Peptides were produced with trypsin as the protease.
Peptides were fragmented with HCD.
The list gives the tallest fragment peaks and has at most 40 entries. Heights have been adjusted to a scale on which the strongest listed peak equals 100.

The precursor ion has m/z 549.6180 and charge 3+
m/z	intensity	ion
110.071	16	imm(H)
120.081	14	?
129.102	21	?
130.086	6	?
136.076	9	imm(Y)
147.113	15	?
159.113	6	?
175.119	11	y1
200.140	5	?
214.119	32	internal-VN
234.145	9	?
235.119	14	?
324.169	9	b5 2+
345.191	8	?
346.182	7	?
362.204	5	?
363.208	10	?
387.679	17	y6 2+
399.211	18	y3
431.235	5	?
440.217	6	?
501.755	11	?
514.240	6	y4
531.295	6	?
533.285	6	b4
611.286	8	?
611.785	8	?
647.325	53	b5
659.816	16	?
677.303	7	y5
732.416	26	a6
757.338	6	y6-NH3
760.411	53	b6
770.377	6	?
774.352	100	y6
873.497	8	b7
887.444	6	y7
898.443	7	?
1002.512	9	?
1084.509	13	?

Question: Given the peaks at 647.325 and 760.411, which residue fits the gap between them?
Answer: Here the gap is 113.086, a match for leucine or isoleucine (L/I) with its residue mass of 113.084.

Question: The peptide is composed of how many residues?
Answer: Peptide length = 13 residues.

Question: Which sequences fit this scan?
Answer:
1. NRYVNILPYDHSR (99%)